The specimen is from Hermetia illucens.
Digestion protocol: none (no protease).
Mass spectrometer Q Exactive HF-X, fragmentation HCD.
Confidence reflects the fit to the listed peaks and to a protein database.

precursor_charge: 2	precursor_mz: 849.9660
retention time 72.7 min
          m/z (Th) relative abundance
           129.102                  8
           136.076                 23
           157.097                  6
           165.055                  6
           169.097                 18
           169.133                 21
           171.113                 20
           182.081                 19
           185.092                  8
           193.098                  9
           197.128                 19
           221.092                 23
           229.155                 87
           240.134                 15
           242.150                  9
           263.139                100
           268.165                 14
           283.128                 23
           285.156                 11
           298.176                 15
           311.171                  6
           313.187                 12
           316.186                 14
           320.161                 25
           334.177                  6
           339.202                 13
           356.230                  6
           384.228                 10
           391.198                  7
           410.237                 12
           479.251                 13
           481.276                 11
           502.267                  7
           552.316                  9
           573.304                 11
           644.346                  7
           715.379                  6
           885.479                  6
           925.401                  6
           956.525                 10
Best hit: VAAAAPVAYAAPAAVAAPF
Confidence: confident, 99%
Lower-ranked matches: none in contention
Modifications: none; Chemical formula: C81H123N19O21; Mass error: +2.0 ppm; Share of listed intensity explained: 46%; Bonds covered: 9 of 18; Measured neutral mass: 1697.917 Da; Order not fixed by the main ion series: V1-A2, V7-A10, P12-A16, P18-F19
Peaks accounted for:
y2	263.139
immonium Y	136.076
b2	171.113
internal-AAP	240.134
internal-APV	268.165
internal-AAPV	339.202
internal-PAAVA	410.237
b4	313.187
b6	481.276
internal-AAAA	285.156
internal-PVAYAA	573.304
b5	384.228
b11	956.525
b3	242.150
internal-PVAYA	502.267
internal-AAAP	311.171
y3	334.177
b10	885.479
a5	356.230